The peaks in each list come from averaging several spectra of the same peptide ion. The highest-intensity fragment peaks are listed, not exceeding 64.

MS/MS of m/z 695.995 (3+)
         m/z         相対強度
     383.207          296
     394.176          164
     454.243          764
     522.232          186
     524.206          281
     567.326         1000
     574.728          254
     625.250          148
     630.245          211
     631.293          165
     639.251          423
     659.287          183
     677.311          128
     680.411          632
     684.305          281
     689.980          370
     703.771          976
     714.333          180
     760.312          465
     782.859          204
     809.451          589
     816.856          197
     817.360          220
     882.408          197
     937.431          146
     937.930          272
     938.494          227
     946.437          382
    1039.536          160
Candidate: GHQAQHGTDDTEELLAAHR
Probability: 99%
PTMs: none | Elemental formula: C85H132N30O32 | Theoretical neutral mass: 2084.9624 Da | Explained intensity: 96% | Protein match: TRIBOA-glucoside O-methyltransferase BX7 (BX7, B1P123) | Location: 2-20
Peak assignments:
383.207	y3+
394.176	b4+
454.243	y4+
522.232	b5+
524.206	b10++
567.326	y5+
574.728	b11++
630.245	b12-H2O++
631.293	a6+
639.251	b12++
659.287	b6+
677.311	y12-NH3++
680.411	y6+
689.980	precursor-H2O+++
703.771	b13++
714.333	y13++
760.312	b14++
782.859	y14++
809.451	y7+
816.856	b15++
817.360	b8+
882.408	y16++
937.431	y17-H2O++
937.930	y17-NH3++
938.494	y8+
946.437	y17++
1039.536	y9+

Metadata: Species of origin: Zea mays. The technique used to fragment the peptides was CID.